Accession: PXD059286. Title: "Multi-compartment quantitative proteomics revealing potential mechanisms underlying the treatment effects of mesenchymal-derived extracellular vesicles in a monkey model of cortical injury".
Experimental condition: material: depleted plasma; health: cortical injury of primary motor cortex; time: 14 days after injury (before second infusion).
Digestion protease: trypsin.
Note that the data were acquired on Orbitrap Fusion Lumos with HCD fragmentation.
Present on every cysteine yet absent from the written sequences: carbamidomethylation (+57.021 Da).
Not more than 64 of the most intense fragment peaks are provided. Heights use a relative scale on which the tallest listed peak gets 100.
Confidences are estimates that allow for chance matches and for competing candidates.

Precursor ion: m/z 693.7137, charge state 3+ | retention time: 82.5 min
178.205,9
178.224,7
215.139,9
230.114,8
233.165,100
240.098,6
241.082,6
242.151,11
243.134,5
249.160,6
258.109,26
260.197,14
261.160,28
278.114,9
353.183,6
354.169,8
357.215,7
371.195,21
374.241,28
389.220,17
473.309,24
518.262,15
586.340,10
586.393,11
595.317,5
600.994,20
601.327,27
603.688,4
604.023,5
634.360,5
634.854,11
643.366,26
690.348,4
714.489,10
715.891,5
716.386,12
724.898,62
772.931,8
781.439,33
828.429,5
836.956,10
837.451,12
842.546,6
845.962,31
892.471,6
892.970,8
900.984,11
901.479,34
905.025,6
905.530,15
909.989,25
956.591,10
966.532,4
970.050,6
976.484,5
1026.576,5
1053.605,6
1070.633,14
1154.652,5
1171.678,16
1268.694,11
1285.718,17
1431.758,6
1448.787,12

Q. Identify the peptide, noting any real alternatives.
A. FLQEIYNTNNQKIVNLK, almost certain

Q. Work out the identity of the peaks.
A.
EI-CO internal 215.139
QE-CO internal 230.114
a2 233.165
QE-H2O internal 240.098
LQ internal 242.151
EI internal 243.134
QE internal 258.109
y2 260.197
b2 261.160
YN internal 278.114
LQE-H2O internal 353.183
y3-NH3 357.215
LQE internal 371.195
y3 374.241
b3 389.220
y4 473.309
b4 518.262
y10++ 586.340
y5 586.393
y11-H2O++ 634.360
y11-NH3++ 634.854
y11++ 643.366
y6 714.489
y12-H2O++ 715.891
y12-NH3++ 716.386
y12++ 724.898
y13-NH3++ 772.931
y13++ 781.439
y14-H2O++ 836.956
y14-NH3++ 837.451
y7 842.546
y14++ 845.962
y15-H2O++ 900.984
y15++ 909.989
y8 956.591
y16++ 966.532
y9-NH3 1053.605
y9 1070.633
y10-NH3 1154.652
y10 1171.678
y11-NH3 1268.694
y11 1285.718
y12-NH3 1431.758
y12 1448.787